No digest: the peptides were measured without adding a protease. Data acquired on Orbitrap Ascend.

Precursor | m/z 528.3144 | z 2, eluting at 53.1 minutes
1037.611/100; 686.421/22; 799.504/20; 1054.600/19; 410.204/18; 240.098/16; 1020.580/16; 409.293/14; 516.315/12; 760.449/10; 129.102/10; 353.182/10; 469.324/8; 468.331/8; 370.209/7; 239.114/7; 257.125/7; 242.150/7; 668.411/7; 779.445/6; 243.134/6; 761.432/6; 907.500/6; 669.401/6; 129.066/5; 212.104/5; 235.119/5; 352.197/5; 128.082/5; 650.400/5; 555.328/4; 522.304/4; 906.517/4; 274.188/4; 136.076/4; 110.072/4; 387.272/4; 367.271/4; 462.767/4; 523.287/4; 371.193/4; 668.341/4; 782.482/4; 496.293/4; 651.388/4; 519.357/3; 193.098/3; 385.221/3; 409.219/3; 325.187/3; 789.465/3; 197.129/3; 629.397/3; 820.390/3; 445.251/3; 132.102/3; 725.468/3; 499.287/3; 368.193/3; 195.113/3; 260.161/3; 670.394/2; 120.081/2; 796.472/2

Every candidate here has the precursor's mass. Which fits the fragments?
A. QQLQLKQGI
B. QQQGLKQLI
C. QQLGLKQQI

QQLGLKQQI, choice C.

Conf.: 99%
Matched peaks: y6 at 686.421, y7 at 799.504, b4-NH3 at 410.204, b2-NH3 at 240.098, y4 at 516.315, b3-NH3 at 353.182, b3 at 370.209, b2-H2O at 239.114, b2 at 257.125, y2-H2O at 242.150, b6 at 668.411, b7-NH3 at 779.445, y2-NH3 at 243.134, b8-NH3 at 907.500, y6-NH3 at 669.401, b3-H2O at 352.197, b6-H2O at 650.400, b5-H2O at 522.304, b8-H2O at 906.517, b8++ at 462.767, b5-NH3 at 523.287, y3-NH3 at 371.193, y7-NH3 at 782.482, b6-NH3 at 651.388, int. KQQ at 385.221, b4-H2O at 409.219, y5 at 629.397, y1 at 132.102, y4-NH3 at 499.287, y2 at 260.161, b7 at 796.472